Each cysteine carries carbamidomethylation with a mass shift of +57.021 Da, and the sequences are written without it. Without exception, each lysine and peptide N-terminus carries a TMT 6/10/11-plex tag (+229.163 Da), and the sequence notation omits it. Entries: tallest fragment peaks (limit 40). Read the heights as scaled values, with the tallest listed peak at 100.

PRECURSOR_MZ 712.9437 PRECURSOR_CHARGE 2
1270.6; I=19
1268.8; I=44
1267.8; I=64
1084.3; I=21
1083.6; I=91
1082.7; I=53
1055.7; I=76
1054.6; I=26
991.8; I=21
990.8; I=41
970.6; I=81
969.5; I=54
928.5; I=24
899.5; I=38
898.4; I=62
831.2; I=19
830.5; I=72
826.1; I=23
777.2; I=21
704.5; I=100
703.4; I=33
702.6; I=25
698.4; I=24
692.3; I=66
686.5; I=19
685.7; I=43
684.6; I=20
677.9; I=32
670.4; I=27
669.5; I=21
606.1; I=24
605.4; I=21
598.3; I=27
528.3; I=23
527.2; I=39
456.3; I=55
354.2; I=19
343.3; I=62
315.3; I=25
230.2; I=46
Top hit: LIAAAQSGLPVR (secure, 99%)
Modifications: only the fixed ones
Chemical formula: C61[13C]4H114N17[15N]O17
Theoretical neutral mass: 1423.8714 Da
Share of listed intensity explained: 30%
Bonds covered: 6 of 11
Protein match: RalBP1-associated Eps domain-containing protein 2 (REPS2, Q8NFH8)
Location: 115-126
Measured neutral mass: 1423.873 Da
Assignments:
- a1, 315.3
- b1, 343.3
- y3-NH3, 354.2
- b2, 456.3
- b3, 527.2
- b4, 598.3
- b5, 669.5
- y9, 898.4
- y9 isotope, 899.5
- y10, 969.5
- b9, 1054.6
- y11, 1082.7

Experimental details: The sample under study is from Homo sapiens. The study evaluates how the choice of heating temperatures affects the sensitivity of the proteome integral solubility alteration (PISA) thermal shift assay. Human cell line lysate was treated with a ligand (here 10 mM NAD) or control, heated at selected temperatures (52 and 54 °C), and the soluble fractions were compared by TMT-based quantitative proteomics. Protein digestion was performed with trypsin. Acquired on Orbitrap Fusion with CID. Expect fragment mass errors of up to 0.5 m/z.